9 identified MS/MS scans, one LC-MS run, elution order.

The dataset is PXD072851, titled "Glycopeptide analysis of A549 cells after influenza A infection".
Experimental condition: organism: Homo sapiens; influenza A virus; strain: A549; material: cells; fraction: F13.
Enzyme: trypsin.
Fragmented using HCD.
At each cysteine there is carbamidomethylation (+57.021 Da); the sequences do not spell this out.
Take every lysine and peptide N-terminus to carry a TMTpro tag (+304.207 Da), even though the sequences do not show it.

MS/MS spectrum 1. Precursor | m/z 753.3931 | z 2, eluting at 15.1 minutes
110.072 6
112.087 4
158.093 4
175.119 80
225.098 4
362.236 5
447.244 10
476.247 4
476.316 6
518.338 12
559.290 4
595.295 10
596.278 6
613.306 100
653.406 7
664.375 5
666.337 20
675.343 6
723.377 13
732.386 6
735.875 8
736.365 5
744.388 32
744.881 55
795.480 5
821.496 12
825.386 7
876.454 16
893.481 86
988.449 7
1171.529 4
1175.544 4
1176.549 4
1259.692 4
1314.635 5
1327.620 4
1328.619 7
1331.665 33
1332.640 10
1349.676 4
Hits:
  GRYPDHSVDR [99%]
Calculated monoisotopic mass: 1504.7707 Da
Interpreted peaks:
  613.306 y5+
  893.481 b5+
  175.119 y1+
  744.881 precursor-NH3++
  1331.665 b9+
  744.388 precursor-H2O++
  666.337 b9++
  876.454 b5-NH3+
  518.338 b2+
  595.295 y5-H2O+
  447.244 b5++
  825.386 y7+
  988.449 y8+
  653.406 a3+
  596.278 y5-NH3+
  110.072 H immonium
  1314.635 b9-NH3+
  362.236 b1+
  664.375 b3-NH3+
  112.087 R-NH3 immonium
  559.290 b7++
  225.098 internal HS
  158.093 y1-NH3+
  476.247 y4+

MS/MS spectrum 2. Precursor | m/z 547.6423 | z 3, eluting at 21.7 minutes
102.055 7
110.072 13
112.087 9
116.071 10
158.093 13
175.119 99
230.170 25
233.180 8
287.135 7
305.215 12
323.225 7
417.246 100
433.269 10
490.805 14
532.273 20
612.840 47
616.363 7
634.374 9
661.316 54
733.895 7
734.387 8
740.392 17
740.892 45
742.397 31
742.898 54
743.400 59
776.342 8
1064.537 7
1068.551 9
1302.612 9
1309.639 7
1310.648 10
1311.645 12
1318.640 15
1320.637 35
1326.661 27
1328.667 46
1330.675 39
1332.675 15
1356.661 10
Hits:
  QKDEDLER [99%]
Calculated monoisotopic mass: 1639.9026 Da
Interpreted peaks:
  417.246 y3+
  175.119 y1+
  661.316 y5+
  612.840 b5++
  532.273 y4+
  490.805 b3++
  158.093 y1-NH3+
  305.215 tag ion
  433.269 b1+
  112.087 R-NH3 immonium
  776.342 y6+
  287.135 y2-NH3+
  102.055 E immonium

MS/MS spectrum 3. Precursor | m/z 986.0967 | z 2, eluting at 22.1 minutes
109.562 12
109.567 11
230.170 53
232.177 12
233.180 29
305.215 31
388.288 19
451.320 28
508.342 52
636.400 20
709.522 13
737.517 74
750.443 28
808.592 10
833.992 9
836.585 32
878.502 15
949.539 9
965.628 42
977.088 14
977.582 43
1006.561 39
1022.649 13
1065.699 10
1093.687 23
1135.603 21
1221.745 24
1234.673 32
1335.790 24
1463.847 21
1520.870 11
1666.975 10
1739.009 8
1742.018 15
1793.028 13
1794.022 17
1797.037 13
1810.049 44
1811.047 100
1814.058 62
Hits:
  KVEGAQNQGK [99%]
Calculated monoisotopic mass: 1970.1731 Da
Interpreted peaks:
  737.517 b1+
  508.342 y2+
  977.582 precursor-NH3++
  965.628 b3+
  1006.561 y7+
  1234.673 y9+
  836.585 b2+
  305.215 tag ion
  750.443 y4+
  451.320 y1+
  1335.790 b7+
  1221.745 b6+
  1093.687 b5+
  1463.847 b8+
  1135.603 y8+
  636.400 y3+
  878.502 y5+
  977.088 precursor-H2O++
  1022.649 b4+
  709.522 a1+
  1520.870 b9+
  1065.699 a5+
  808.592 a2+
  949.539 y6+

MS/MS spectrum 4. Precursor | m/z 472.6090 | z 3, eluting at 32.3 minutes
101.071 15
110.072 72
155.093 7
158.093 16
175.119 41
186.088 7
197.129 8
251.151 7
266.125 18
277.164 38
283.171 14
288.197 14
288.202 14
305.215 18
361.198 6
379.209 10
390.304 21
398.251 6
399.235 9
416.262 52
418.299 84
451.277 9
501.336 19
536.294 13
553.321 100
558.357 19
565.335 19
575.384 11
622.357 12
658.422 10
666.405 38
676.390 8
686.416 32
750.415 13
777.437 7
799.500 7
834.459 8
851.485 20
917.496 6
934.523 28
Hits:
  LM(+15.99)GQIHQLR [99%]
Calculated monoisotopic mass: 1414.8039 Da
Interpreted peaks:
  553.321 y4+
  418.299 b1+
  110.072 H immonium
  416.262 y3+
  175.119 y1+
  277.164 y4++
  666.405 y5+
  686.416 b4-CH4SO+
  934.523 y8-CH4SO+
  390.304 a1+
  851.485 y7+
  501.336 b2-CH4SO+
  565.335 b2+
  558.357 b3-CH4SO+
  305.215 tag ion
  266.125 internal HQ
  158.093 y1-NH3+
  101.071 Q immonium
  288.202 y2+
  536.294 y4-NH3+
  750.415 b4+
  622.357 b3+
  379.209 internal QIH
  399.235 y3-NH3+
  451.277 precursor-CH4SO+++
  834.459 y7-NH3+
  251.151 internal IH
  186.088 internal GQ
  777.437 y6-NH3+
  799.500 b5-CH4SO+
  398.251 y3-H2O+

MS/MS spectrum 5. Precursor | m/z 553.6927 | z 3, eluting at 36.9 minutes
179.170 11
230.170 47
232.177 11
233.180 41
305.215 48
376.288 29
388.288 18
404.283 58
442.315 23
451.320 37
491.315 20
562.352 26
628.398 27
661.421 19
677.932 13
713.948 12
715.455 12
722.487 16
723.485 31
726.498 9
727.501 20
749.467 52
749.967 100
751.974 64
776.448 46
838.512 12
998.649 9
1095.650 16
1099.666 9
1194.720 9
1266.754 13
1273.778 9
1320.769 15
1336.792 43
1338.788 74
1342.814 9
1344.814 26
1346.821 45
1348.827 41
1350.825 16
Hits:
  VSAVDKK [98%]
Calculated monoisotopic mass: 1658.0548 Da
Interpreted peaks:
  404.283 b1+
  305.215 tag ion
  776.448 b5+
  451.320 y1+
  376.288 a1+
  628.398 y6++
  562.352 b3+
  442.315 y2++
  491.315 b2+
  661.421 b4+
  998.649 y3+

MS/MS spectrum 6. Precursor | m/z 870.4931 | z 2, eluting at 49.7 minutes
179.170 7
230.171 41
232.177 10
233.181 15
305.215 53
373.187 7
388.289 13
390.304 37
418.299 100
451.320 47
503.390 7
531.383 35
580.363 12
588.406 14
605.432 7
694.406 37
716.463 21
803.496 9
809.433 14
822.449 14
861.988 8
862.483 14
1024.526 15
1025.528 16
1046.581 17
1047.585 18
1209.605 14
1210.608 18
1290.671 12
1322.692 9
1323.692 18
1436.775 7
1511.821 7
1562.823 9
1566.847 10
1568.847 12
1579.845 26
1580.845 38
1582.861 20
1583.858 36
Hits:
  LLGQSQDNEK [99%]
Calculated monoisotopic mass: 1738.9711 Da
Interpreted peaks:
  418.299 b1+
  305.215 tag ion
  451.320 y1+
  390.304 a1+
  694.406 y3+
  531.383 b2+
  716.463 b4+
  1047.585 b7+ isotope
  1210.608 y8+ isotope
  1046.581 b7+
  1025.528 y6+ isotope
  1024.526 y6+
  862.483 precursor-NH3++ isotope
  809.433 y4+
  1209.605 y8+
  588.406 b3+
  580.363 y2+
  1322.692 y9+
  803.496 b5+
  861.988 precursor-NH3++
  503.390 a2+

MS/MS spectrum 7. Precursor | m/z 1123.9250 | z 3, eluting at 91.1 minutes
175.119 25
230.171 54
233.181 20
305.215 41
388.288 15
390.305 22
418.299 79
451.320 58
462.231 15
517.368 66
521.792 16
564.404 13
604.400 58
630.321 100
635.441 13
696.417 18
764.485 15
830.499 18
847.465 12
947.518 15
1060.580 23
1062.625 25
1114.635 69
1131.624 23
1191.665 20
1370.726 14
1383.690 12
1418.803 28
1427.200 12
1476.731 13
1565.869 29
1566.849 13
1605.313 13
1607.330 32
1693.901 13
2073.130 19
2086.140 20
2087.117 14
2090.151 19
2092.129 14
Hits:
  LVSPETEASEESLQFNLEKPATGER [99%]
Calculated monoisotopic mass: 3368.7597 Da
Interpreted peaks:
  630.321 y6+
  418.299 b1+
  517.368 b2+
  604.400 b3+
  305.215 tag ion
  1565.869 y11+
  1418.803 y10+
  175.119 y1+
  1062.625 y7+
  1060.580 b7+
  1131.624 b8+
  390.305 a1+
  1191.665 y8+
  830.499 b5+
  947.518 y14++
  462.231 y4+
  1370.726 b19++
  1693.901 y12+
  1476.731 b11+
  1383.690 y22++
  1427.200 y23++
  847.465 y12++

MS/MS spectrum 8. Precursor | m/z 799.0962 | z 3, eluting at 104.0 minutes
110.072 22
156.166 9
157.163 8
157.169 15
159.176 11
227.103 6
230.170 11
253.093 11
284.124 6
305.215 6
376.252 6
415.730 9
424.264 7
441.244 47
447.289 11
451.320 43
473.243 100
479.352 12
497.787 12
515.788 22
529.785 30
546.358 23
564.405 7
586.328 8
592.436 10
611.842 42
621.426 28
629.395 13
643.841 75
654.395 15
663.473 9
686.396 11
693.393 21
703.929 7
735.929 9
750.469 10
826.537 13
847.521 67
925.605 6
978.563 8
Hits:
  AAVM(+15.99)HDILDMMPEGIK [99%]
Calculated monoisotopic mass: 2394.2606 Da
Interpreted peaks:
  473.243 b6++
  643.841 b9++
  847.521 y5+
  451.320 y1+
  529.785 b7++
  621.426 y3+
  546.358 b3+
  110.072 H immonium
  693.393 b4+
  629.395 b4-CH4SO+
  447.289 b2+
  253.093 internal HD
  750.469 y4+
  415.730 b5++
  586.328 b8++
  978.563 y6+
  564.405 y2+
  424.264 y5++
  284.124 internal PEG
  376.252 b1+
  305.215 tag ion
  227.103 internal PE

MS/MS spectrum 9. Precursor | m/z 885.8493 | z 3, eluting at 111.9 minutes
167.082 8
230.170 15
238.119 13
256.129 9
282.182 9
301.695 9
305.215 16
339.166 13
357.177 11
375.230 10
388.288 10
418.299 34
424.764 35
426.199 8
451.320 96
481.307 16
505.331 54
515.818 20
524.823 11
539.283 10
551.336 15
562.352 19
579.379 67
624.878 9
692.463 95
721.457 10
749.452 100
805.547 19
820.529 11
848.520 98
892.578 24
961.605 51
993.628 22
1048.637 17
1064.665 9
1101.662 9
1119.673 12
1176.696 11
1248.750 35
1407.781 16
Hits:
  LSPFVLSAGSGSPSATSILQK [99%]
Calculated monoisotopic mass: 2654.5140 Da
Interpreted peaks:
  749.452 b4+
  848.520 b5+
  451.320 y1+
  692.463 y3+
  579.379 y2+
  505.331 b2+
  961.605 b6+
  1248.750 y9+
  418.299 b1+
  892.578 y5+
  993.628 y6+
  805.547 y4+
  562.352 y2-NH3+
  1048.637 b7+
  1407.781 b12+
  305.215 tag ion
  238.119 internal PSA-H2O
  1119.673 b8+
  357.177 internal PSAT
  820.529 a5+
  1176.696 b9+
  721.457 a4+
  256.129 internal PSA
  624.878 y9++
  1101.662 b8-H2O+
  1064.665 y7+